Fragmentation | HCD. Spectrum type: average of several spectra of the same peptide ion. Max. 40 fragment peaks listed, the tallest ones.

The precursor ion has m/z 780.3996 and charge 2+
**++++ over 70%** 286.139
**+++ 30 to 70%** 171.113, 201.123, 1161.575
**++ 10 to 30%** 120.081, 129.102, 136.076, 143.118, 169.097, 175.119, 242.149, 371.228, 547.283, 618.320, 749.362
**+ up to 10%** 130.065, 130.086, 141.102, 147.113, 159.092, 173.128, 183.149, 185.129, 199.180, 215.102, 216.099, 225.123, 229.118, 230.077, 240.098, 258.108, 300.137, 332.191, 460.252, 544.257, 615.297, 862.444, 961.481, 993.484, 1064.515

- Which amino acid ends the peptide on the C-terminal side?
  Lysine, K.

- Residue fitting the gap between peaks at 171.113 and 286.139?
  A residue mass of 115.027, that of aspartate (D), matches the observed gap of 115.026.

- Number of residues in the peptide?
  15 residues long.

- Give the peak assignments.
  m/z 147.113: y1
m/z 332.191: y3
m/z 460.252: y4
m/z 547.283: y5
m/z 618.320: y6
m/z 749.362: y7
m/z 862.444: y8
m/z 993.484: y9
m/z 1064.515: y10
m/z 1161.575: y11
m/z 171.113: b2
m/z 286.139: b3
m/z 129.102: y1-H2O
m/z 130.086: y1-NH3
m/z 143.118: a2
m/z 141.102: int. PA-CO
m/z 169.097: int. PA
m/z 201.123: int. DI-CO
m/z 215.102: int. VD
m/z 216.099: int. SQ
m/z 229.118: int. DI
m/z 300.137: int. PAM
m/z 544.257: int. PAMLM
m/z 615.297: int. PAMLMA

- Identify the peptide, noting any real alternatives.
  AVDIPAMLMASQGQK (near certain, 99%)

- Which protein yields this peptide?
  Lipid A biosynthesis myristoyltransferase (lpxM, P24205), residues 142 to 156.